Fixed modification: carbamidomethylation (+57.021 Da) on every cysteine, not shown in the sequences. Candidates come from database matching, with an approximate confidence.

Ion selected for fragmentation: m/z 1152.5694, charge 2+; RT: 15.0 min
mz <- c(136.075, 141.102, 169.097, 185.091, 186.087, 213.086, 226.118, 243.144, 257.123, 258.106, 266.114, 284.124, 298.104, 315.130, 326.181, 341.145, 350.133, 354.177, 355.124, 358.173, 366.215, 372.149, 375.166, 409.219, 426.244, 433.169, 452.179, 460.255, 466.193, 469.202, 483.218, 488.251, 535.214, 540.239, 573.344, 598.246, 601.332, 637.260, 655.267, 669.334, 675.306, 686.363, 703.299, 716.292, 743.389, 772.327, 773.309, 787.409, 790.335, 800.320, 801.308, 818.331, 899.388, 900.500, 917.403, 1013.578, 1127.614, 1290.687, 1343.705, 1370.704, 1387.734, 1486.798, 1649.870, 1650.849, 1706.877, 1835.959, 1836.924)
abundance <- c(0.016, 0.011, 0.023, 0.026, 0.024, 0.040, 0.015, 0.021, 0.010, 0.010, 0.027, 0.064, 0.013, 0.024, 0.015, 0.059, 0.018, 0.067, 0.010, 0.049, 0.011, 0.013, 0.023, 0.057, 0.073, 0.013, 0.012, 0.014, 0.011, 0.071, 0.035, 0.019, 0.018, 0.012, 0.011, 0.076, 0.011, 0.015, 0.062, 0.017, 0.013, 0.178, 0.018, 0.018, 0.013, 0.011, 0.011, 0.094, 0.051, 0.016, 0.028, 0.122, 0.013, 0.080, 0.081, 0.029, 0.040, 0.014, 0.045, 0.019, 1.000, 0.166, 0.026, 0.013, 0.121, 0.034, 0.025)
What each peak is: 1387.73: y12, 686.36: y6, 1486.80: y13, 818.33: b8, 1706.88: y15, 787.41: y7, 917.40: b9, 900.50: y8, 598.25: b6, 426.24: y4, 469.20: b5, 354.18: PAGQ internal, 284.12: b3, 655.27: b7, 341.15: b4, 409.22: y4-NH3, 790.34: a8, 358.17: PYP internal, 1127.61: y10, 213.09: b2, 483.22: PAGQE internal, 1835.96: y16, 1013.58: y9, 801.31: b8-NH3, 266.11: b3-H2O, 1649.87: y14, 185.09: a2, 315.13: GQE internal, 186.09: GQ internal, 375.17: PYN internal, 169.10: PA internal, 1370.70: y12-NH3, 488.25: PYNI internal, 350.13: EGY internal, 669.33: y6-NH3, 800.32: b8-H2O, 136.08: imm(Y), 226.12: PAG internal, 637.26: b7-H2O, 1290.69: y11, 372.15: GQEG internal, 899.39: b9-H2O, 540.24: PAGQEG internal, 452.18: b5-NH3, 141.10: PA-CO internal, 601.33: PYNIL internal, 258.11: QE internal, 257.12: AGQ internal
Best hit: DPAGQEGYVPYNILTPYPGPR, probability 0.99
Elemental formula: C106H154N26O32 | Monoisotopic mass: 2303.1222 Da | Precursor error: +0.9 ppm

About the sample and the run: Proteolysis: trypsin. Run on Orbitrap Fusion Lumos.